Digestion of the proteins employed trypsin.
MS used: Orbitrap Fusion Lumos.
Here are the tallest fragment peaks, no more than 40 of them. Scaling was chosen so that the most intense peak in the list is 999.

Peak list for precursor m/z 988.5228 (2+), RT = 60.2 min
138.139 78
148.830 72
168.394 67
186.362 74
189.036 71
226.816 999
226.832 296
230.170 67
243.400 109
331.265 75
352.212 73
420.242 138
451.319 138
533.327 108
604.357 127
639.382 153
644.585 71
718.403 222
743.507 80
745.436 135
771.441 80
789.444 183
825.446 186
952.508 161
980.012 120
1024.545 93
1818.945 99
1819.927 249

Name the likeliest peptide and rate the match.
(tmtpro)-DLANAYAQGEGMK(tmtpro)
Match probability: 99%

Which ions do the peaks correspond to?
451.32 [y1] | 639.38 [y3] | 825.45 [y5] | 1024.55 [y7] | 420.24 [b1] | 533.33 [b2] | 604.36 [b3] | 718.40 [b4] | 789.44 [b5] | 952.51 [b6] | 771.44 [b5-18] | 980.01 [precursor-17^2]

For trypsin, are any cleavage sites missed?
None.

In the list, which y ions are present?
y1, y3, y5 and y7.

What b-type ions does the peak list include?
b1, b2, b3, b4, b5 and b6.